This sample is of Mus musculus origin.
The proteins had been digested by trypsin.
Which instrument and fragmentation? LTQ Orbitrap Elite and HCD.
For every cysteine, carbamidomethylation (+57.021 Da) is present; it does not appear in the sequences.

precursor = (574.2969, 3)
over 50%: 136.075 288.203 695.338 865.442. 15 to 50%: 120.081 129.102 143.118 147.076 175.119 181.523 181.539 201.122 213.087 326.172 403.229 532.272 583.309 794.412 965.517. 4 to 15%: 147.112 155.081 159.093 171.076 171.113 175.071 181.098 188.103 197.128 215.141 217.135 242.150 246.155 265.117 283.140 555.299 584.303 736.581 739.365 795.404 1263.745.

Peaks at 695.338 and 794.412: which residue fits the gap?
The match is valine (V): gap 99.074, residue mass 99.068.

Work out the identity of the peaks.
175.12 y1+; 288.20 y2+; 403.23 y3+; 532.27 y4+; 695.34 y5+; 794.41 y6+; 865.44 y7+; 175.07 b2+; 739.37 b8-H2O+; 147.08 a2+; 143.12 int VA-CO; 171.11 int VA; 197.13 int LT-H2O; 213.09 int PD; 215.14 int LT; 326.17 int PDL; 583.31 int PDLTGV; 136.08 imm. Y

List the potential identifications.
SSPDLTGVVAVYEDLR
Confidence in the match: 0.99
Could also be: none in contention

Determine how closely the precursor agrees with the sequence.
The calculated value is m/z 574.2966, and the resulting error is +0.5 ppm.